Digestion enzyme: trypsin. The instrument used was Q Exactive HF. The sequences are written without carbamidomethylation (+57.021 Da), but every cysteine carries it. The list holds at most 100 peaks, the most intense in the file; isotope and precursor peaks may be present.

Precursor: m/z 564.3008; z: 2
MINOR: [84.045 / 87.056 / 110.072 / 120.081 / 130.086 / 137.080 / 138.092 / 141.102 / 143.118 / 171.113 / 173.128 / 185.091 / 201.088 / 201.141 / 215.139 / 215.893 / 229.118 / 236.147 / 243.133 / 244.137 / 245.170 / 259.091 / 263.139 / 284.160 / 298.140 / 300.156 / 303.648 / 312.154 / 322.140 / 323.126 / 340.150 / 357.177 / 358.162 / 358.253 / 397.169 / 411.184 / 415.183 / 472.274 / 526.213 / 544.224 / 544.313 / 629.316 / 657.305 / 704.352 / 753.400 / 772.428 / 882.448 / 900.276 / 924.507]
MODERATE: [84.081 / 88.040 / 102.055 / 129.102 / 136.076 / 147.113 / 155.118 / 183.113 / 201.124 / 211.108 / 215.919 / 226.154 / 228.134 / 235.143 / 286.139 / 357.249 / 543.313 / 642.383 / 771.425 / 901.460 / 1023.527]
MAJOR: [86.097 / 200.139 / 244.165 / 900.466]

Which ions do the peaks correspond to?
147.113 y1 +K, 244.165 y2 +P, 357.249 y3 +L, 472.274 y4 +D, 543.313 y5 +A, 642.383 y6 +V, 771.425 y7 +E, 900.466 y8 +E, 228.134 b2 +NL, 357.177 b3 +E, 129.102 y1-H2O, 130.086 y1-NH3, 226.154 y2-H2O, 882.448 y8-H2O, 211.108 b2-NH3, 340.150 b3-NH3, 87.056 a1, 200.139 a2, 143.118 VA-CO internal, 171.113 VA internal, 201.124 EV-CO internal, 215.139 LE-CO internal, 229.118 EV internal, 243.133 LE internal, 259.091 EE internal, 286.139 VAD internal, 300.156 EVA internal, 358.162 EEV internal, 415.183 EVAD internal, 84.045 Imm-E-H2O, 84.081 Imm-K-NH3, 86.097 Imm-L/I, 88.040 Imm-D, 102.055 Imm-E, 201.141 a2 isotope, 245.170 y2 isotope, 358.253 y3 isotope, 544.313 y5 isotope, 772.428 y7 isotope

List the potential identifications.
NLEEVADLPK
Conf.: near certain, 99%
Close rivals: n/a

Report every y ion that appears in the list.
y1, y2, y3, y4, y5, y6, y7 and y8.

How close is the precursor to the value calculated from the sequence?
We calculate m/z 564.3008, so the error is 0.0 ppm.